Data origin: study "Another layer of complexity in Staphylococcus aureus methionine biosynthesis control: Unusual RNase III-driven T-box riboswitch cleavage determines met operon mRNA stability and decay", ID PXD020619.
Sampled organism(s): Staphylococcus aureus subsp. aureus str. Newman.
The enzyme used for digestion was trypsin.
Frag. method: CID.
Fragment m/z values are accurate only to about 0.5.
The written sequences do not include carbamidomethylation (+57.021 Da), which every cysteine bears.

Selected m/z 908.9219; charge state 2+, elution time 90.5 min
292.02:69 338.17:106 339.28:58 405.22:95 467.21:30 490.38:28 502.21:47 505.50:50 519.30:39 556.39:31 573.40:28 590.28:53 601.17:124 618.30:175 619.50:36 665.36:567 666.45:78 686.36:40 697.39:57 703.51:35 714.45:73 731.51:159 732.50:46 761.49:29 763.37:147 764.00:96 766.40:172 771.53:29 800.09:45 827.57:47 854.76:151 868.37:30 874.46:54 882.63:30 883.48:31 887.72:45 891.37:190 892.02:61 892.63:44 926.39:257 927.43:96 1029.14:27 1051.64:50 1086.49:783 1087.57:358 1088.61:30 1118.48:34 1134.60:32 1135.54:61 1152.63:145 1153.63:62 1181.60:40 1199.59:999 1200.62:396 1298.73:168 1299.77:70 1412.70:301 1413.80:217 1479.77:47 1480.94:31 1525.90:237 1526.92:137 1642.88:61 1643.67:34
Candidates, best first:
1. YQINVLCCTPTEYR: 99%
Elemental formula: C78H121N21O25S2
Monoisotopic mass: 1815.8284 Da
Precursor error: +0.5 ppm
Explained intensity: 87%
Bond coverage: 12 of 13
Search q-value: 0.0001
Source protein: Putative long chain fatty acid-CoA ligase VraA (NWMN_2506, A0A0H3KAL4)
Position in protein: 267-280
Organism: Staphylococcus aureus
Neutral mass: 1815.829 Da
Order not fixed by the main ion series: P10-T11
Fragment ions:
- y2, 338.17
- y3, 467.21
- y5, 665.36
- y6, 766.40
- y7, 926.39
- y8, 1086.49
- y9, 1199.59
- y10, 1298.73
- y11, 1412.70
- y12, 1525.90
- y12++, 763.37
- y13++, 827.57
- b2, 292.02
- b3, 405.22
- b4, 519.30
- b5, 618.30
- b6, 731.51
- b7, 891.37
- b8, 1051.64
- b9, 1152.63
- b12, 1479.77
- b13, 1642.88
- y9-H2O, 1181.60
- b4-NH3, 502.21
- b5-NH3, 601.17
- b6-NH3, 714.45
- b7-NH3, 874.46
- b9-H2O, 1134.60
- b9-NH3, 1135.54
- a5, 590.28
- a6, 703.51
- y5 iso1, 666.45
- b6 iso1, 732.50
- y7 iso1, 927.43
- y8 iso1, 1087.57
- b9 iso1, 1153.63
- y9 iso1, 1200.62
- y10 iso1, 1299.77
- y11 iso1, 1413.80
- b12 iso1, 1480.94
- y12 iso1, 1526.92